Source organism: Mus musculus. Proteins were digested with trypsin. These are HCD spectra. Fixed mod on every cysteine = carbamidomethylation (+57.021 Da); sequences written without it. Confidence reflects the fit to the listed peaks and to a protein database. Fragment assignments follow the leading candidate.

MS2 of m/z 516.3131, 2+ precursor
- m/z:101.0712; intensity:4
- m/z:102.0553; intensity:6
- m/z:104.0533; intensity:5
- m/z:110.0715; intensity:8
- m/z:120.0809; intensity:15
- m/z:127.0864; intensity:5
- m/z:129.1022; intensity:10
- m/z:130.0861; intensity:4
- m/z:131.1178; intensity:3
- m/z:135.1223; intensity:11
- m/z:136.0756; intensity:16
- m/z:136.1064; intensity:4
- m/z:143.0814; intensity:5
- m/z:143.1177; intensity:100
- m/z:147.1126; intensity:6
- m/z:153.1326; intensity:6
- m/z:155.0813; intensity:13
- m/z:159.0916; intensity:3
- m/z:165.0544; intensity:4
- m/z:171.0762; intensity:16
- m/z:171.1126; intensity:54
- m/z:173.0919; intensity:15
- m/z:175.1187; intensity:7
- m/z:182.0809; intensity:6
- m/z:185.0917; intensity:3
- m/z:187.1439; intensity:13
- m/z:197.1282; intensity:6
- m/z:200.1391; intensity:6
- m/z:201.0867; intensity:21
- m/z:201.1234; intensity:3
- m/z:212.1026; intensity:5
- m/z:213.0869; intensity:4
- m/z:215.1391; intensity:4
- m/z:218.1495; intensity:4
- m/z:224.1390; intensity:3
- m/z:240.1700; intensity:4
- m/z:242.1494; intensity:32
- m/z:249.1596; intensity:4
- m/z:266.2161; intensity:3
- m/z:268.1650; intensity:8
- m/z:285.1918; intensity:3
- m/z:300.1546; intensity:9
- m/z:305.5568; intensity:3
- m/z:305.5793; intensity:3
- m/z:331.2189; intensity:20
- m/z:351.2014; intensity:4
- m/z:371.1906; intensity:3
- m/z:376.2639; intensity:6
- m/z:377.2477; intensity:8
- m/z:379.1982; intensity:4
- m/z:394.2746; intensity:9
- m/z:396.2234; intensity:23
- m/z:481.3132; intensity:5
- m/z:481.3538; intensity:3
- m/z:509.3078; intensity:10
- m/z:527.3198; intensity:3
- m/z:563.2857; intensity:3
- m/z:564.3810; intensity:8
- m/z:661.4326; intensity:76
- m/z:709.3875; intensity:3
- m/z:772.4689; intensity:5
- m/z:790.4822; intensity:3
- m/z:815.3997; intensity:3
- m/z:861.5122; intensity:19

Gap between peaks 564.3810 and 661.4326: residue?
For a gap of 97.0516, the match is proline (P), with residue mass 97.0528.

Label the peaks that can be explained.
  153.13 y1
  266.22 y2
  394.27 y3
  564.38 y5
  661.43 y6
  331.22 y6 2+
  790.48 y7
  861.51 y8
  171.11 b2
  242.15 b3
  371.19 b4
  135.12 y1-H2O
  136.11 y1-NH3
  376.26 y3-H2O
  377.25 y3-NH3
  772.47 y7-H2O
  224.14 b3-H2O
  143.12 a2
  127.09 int. PG-CO
  155.08 int. PG
  173.09 int. AE-CO
  201.09 int. AE
  268.17 int. PGI
  300.15 int. VAE
  396.22 int. PGIQ
  509.31 int. PGIQL
  101.07 imm Q
  102.06 imm E

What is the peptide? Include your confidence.
AVAEPGIQLK(+6.02) (confidence 99%)

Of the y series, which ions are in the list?
y1, y2, y3, y5, y6, y7 and y8.

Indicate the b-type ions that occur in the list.
b2, b3 and b4.